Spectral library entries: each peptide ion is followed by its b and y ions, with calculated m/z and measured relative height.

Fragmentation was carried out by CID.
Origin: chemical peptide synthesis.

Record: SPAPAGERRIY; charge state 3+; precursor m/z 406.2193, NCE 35
185.092 [10] b2
256.129 [7] b3
304.187 [2] y4(2+)
432.738 [3] y7(2+)
481.241 [93] b6
516.783 [100] y9(2+)
565.309 [18] y10(2+)

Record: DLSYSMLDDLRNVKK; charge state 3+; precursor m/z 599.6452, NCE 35
229.118 [4] b2
316.150 [2] b3
379.256 [7] y6(2+)
436.769 [2] y7(2+)
479.214 [1] b4
488.319 [1] y4
494.283 [2] y8(2+)
550.825 [3] y9(2+)
566.246 [2] b5
616.345 [4] y10(2+)
659.861 [26] y11(2+)
697.286 [1] b6
712.330 [4] b12(2+)
741.393 [23] y12(2+)
757.504 [17] y6
761.864 [1] b13(2+)
784.909 [100] y13(2+)
825.911 [7] b14(2+)
841.451 [1] y14(2+)
1040.424 [4] b9

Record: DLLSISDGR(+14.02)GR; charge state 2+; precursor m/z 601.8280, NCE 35
229.118 [9] b2
232.140 [3] y2
287.656 [1] y5(2+)
342.202 [6] b3
387.714 [3] y7(2+)
429.234 [7] b4
431.230 [7] y8(2+)
459.279 [45] y4
487.773 [10] y9(2+)
514.772 [2] b10(2+)
542.318 [3] b5
544.315 [100] y10(2+)
574.306 [4] y5
629.350 [2] b6
661.338 [2] y6
744.377 [5] b7
801.399 [8] b8
861.454 [1] y8
971.516 [2] b9
1028.537 [3] b10

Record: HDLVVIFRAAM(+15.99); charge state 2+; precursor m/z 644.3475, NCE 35
237.090 [2] y2
253.093 [32] b2
282.661 [1] b5(2+)
308.127 [2] y3
339.203 [37] b6(2+)
366.177 [24] b3
412.228 [2] y7(2+)
464.229 [12] y4
465.246 [56] b4
490.787 [7] b8(2+)
518.305 [2] y9(2+)
526.306 [12] b9(2+)
561.825 [32] b10(2+)
564.314 [37] b5
575.818 [4] y10(2+)
611.297 [37] y5
677.398 [13] b6
724.381 [49] y6
823.449 [100] y7
824.466 [37] b7
922.518 [49] y8
980.568 [5] b8
1035.602 [57] y9
1051.605 [4] b9
1122.642 [8] b10
1150.629 [19] y10